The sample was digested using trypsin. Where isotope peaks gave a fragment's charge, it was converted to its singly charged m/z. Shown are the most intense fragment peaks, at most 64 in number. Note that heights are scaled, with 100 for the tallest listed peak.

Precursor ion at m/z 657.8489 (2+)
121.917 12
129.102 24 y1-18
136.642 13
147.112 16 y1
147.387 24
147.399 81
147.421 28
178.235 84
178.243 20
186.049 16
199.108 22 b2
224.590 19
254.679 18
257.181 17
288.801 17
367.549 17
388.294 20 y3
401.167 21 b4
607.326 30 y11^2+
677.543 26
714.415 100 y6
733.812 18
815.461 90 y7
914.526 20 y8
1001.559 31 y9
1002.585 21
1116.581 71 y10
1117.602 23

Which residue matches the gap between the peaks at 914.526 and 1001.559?
The interval measures 87.033 and matches serine (S), residue mass 87.032.

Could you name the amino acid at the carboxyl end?
Lysine, i.e. K.

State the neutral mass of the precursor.
The calculation (m/z − 1.00728) × 2 returns 1313.683 Da.

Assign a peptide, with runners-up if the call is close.
TPDSVTPNDLKK - 99%